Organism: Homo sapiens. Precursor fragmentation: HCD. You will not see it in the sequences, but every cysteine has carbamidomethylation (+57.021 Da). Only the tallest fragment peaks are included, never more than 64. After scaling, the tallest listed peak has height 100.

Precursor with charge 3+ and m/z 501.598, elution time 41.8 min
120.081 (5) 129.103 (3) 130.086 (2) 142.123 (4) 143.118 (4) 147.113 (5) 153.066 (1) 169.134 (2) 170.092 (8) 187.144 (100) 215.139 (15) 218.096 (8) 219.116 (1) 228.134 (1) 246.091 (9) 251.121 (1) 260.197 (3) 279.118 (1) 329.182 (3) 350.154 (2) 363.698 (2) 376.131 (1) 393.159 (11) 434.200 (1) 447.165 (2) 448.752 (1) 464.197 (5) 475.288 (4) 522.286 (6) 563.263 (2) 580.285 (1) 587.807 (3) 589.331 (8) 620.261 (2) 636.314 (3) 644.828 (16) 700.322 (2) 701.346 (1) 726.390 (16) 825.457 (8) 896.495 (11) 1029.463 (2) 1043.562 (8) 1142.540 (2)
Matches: {"TINMFAVHNSQLK": 0.99}
Modified residues: none | Theoretical neutral mass: 1501.7711 Da | Intensity explained: 88% | Bond coverage: 10 of 12
Ion assignments:
immonium F	120.08
y1-H2O	129.10
y1-NH3	130.09
y1	147.11
a2	187.14
b2	215.14
int(NM-CO)	218.10
int(IN)	228.13
int(NM)	246.09
int(MF-CO)	251.12
y2	260.20
int(MF)	279.12
b3	329.18
int(MFA)	350.15
y6^2+	363.70
int(NMF)	393.16
y8^2+	448.75
int(NMFA)	464.20
y4	475.29
y9^2+	522.29
y10^2+	587.81
y5	589.33
y11-NH3^2+	636.31
y11^2+	644.83
y6	726.39
y7	825.46
y8	896.50
y9	1043.56